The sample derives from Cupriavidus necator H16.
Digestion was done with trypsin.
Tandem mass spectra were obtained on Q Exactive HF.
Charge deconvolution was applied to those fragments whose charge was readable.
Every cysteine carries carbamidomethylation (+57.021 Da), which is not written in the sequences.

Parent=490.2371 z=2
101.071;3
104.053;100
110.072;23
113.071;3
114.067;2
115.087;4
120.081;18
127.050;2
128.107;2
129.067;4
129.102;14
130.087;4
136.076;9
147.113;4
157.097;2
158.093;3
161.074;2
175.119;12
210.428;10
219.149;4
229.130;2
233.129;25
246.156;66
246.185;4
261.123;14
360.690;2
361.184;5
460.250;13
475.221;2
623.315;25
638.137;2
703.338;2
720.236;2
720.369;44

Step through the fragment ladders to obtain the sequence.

The precursor at m/z 490.2371, charge 2+, has a neutral mass of 978.460 Da.

The y ions, taken from the C-terminus, build up from water plus a proton (19.018):
y1 175.119: +156.101 = R
y2 246.156: +71.037 = A
y3 361.184: +115.028 = D
y4 460.250: +99.066 = V
y5 623.315: +163.065 = Y
y6 720.369: +97.054 = P
Last y ion to MH+: 259.10 = a gap (could be C(+57.02) + V, or M + Q, in either order)

That gives <gap 259.10>PYVDAR; these steps do not settle the rest.

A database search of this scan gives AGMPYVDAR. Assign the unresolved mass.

259.10 = AGM (calculated 259.099)
Total: 978.459 Da calculated, 978.460 Da from the precursor.

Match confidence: almost certain
Annotated peaks:
- 101.071: a2
- 104.053: M immonium
- 129.067: b2
- 136.076: Y immonium
- 158.093: y1-NH3
- 175.119: y1
- 229.130: y2-NH3
- 233.129: int. PY-CO
- 246.156: y2
- 261.123: int. PY
- 360.690: y6^2
- 361.184: y3
- 460.250: y4
- 475.221: int. PYVD
- 623.315: y5
- 703.338: y6-NH3
- 720.369: y6